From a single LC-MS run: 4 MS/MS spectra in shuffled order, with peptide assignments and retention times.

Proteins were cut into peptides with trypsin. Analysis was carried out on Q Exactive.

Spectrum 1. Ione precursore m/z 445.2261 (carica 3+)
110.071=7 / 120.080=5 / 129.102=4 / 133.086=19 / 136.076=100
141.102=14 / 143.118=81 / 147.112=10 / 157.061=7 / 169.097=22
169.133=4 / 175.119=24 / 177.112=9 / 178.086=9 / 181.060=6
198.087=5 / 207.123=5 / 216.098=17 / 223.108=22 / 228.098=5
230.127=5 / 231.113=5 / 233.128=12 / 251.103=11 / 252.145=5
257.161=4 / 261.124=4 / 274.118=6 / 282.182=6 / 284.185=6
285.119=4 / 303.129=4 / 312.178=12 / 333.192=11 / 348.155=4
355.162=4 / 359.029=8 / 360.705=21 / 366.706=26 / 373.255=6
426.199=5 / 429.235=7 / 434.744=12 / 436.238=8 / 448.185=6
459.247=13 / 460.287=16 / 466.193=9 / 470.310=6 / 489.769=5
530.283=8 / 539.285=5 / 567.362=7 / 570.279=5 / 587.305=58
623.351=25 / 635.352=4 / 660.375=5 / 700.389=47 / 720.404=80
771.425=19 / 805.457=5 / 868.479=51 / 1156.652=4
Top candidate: YSSQPALGAFHR
Confidence: 99%
Peak labels: 110.07 immonium H, 120.08 immonium F, 136.08 immonium Y, 141.10 PA-CO internal, 169.10 PA internal, 175.12 y(1), 198.09 SQ-H2O internal, 216.10 SQ internal, 223.11 a(2), 230.13 y(3)++, 251.10 b(2), 282.18 PAL internal, 285.12 SSQ-H2O internal, 303.13 SSQ internal, 312.18 y(2), 434.74 y(8)++, 448.19 b(4)-H2O, 459.25 y(3), 466.19 b(4), 530.28 y(4), 570.28 y(5)-NH3, 587.31 y(5), 700.39 y(6), 771.43 y(7), 868.48 y(8)
Eluted at 20.2 min

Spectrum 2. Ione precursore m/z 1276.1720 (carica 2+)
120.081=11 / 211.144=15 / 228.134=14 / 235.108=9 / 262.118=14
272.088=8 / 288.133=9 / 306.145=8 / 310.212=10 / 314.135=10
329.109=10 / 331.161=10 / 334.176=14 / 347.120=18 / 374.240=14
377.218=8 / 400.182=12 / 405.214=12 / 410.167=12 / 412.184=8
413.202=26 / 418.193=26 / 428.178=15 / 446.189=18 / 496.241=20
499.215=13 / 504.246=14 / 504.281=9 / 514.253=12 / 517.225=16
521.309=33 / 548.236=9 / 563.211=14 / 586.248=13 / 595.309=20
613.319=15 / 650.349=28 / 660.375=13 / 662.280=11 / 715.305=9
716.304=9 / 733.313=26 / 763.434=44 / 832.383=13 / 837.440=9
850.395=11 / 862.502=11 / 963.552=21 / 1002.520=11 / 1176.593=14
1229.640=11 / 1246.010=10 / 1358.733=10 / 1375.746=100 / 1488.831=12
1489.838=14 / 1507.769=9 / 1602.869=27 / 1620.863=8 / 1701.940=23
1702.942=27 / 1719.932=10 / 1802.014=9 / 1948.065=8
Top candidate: SSDGVASFVVNLPSEVTVLEFNIK
Confidence: 99%
Peak labels: 120.08 immonium F, 211.14 LP internal, 228.13 NL internal, 235.11 SF internal, 262.12 FN internal, 272.09 b(3)-H2O, 288.13 ASF-H2O internal, 306.15 ASF internal, 314.14 PSE internal, 329.11 b(4)-H2O, 334.18 SFV internal, 347.12 b(4), 374.24 y(3), 405.21 VASF internal, 413.20 PSEV internal, 418.19 a(5), 428.18 b(5)-H2O, 446.19 b(5), 499.22 b(6)-H2O, 504.25 LEFN internal, 504.28 y(4)-NH3, 514.25 PSEVT internal, 517.23 b(6), 521.31 y(4), 586.25 b(7)-H2O, 613.32 PSEVTV internal, 650.35 y(5), 733.31 b(8)-H2O, 763.43 y(6), 832.38 b(9)-H2O, 850.40 b(9), 862.50 y(7), 963.55 y(8), 1176.59 b(12), 1375.75 y(12), 1488.83 y(13), 1489.84 y(13) 13C, 1602.87 y(14), 1701.94 y(15), 1702.94 y(15) 13C, 1948.07 y(17)
Eluted at 58.0 min

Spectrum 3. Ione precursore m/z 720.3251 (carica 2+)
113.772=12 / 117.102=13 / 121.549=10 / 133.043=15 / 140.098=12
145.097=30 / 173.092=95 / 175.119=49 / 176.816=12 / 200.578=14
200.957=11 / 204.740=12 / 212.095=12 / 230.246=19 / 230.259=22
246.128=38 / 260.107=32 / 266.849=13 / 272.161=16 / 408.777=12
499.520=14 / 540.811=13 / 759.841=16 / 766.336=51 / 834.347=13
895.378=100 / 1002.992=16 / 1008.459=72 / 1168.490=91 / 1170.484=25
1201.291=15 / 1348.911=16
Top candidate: TAVC[Carbamidomethyl]IENSC[Carbamidomethyl]MVR
Confidence: 99%
Peak labels: 133.04 immonium C(cam), 145.10 a(2), 173.09 b(2), 175.12 y(1), 260.11 VC[Carbamidomethyl] internal, 272.16 b(3), 766.34 y(6), 895.38 y(7), 1008.46 y(8), 1168.49 y(9)
Eluted at 21.9 min

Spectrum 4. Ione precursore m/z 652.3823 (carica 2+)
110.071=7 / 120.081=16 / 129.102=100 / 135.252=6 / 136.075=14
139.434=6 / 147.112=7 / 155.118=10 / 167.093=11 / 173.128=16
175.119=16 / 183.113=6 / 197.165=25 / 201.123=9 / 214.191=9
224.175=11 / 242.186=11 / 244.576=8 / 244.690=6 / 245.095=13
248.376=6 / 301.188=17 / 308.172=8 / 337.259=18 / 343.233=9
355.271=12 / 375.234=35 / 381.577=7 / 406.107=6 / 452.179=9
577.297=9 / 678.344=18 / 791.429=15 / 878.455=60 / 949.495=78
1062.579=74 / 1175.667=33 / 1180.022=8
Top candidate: KLIASLTSDSLR
Confidence: 99%
Peak labels: 173.13 SL-CO internal, 175.12 y(1), 183.11 SL-H2O internal, 201.12 SL internal, 214.19 a(2), 224.18 b(2)-H2O, 242.19 b(2), 337.26 b(3)-H2O, 355.27 b(3), 375.23 y(3), 577.30 y(5), 678.34 y(6), 791.43 y(7), 878.46 y(8), 949.50 y(9), 1062.58 y(10), 1175.67 y(11)
Eluted at 25.2 min